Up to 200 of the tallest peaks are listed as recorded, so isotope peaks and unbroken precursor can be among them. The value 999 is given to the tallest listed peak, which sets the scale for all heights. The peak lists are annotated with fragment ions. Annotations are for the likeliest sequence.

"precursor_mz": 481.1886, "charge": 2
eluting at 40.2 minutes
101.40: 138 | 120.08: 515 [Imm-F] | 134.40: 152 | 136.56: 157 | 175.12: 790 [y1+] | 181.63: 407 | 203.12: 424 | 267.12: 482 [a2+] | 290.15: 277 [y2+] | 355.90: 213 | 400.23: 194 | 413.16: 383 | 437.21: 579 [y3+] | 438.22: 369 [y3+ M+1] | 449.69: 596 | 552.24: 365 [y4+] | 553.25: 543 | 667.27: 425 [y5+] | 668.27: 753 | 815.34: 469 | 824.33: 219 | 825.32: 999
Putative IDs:
#1 M[Oxidation]FDDFDR - 99%
Chemical formula: C41H56N10O15S | Theoretical neutral mass: 960.3647 Da | Precursor mass error: -2.2 ppm | Bond coverage: 5 of 6 | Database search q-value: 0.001 | Cleavage: one end was not made by the enzyme | Order taken from the database: M1-F2

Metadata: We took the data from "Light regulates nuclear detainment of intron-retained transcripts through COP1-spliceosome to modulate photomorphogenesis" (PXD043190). The sample was obtained from Arabidopsis thaliana. Enzymatic digestion was performed using trypsin. MS2 spectra: HCD, acquired on Orbitrap Fusion.